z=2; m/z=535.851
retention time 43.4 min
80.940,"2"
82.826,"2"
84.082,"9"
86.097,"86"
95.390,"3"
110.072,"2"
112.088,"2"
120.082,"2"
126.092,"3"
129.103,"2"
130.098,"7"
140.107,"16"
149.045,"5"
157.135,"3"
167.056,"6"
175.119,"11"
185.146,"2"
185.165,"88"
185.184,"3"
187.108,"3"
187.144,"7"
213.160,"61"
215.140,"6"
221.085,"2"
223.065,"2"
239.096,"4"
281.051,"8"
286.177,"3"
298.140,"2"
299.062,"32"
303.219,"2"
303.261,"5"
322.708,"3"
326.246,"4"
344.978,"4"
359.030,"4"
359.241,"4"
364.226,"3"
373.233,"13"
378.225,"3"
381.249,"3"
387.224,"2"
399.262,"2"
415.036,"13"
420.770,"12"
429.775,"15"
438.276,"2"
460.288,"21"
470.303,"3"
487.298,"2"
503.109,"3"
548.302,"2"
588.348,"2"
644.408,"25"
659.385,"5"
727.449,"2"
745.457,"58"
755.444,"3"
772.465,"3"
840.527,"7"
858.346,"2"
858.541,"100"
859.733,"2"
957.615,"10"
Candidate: IVLTK[Propionyl]TK[Propionyl]R (0.90)
Matched intensity: 76%
Backbone bonds with an ion: 7 of 7
Protein's organism: Homo sapiens
Measured neutral mass: 1069.687 Da
Order not fixed by the main ion series: none
Fragment annotation: 858.541 -> y6, 185.165 -> a2, 86.097 -> immonium L/I, 213.160 -> b2, 745.457 -> y5, 644.408 -> y4, 460.288 -> y3, 429.775 -> y6++, 373.233 -> y5++, 420.770 -> y6-H2O++, 175.119 -> y1, 957.615 -> y7, 840.527 -> y6-H2O, 187.144 -> int. LT-CO, 215.140 -> int. LT, 359.241 -> y2, 326.246 -> b3, 286.177 -> int. TK[Propionyl], 322.708 -> y4++, 364.226 -> y5-H2O++, 470.303 -> y7-H2O++, 381.249 -> int. LTK[Propionyl]-H2O, 727.449 -> y5-H2O, 112.088 -> immonium R-NH3, 399.262 -> int. LTK[Propionyl], 387.224 -> int. TK[Propionyl]T

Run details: The material is from Homo sapiens. Conditions of this sample: run type: blank. Digestion: trypsin. Spectra from Q Exactive HF, fragmentation method HCD.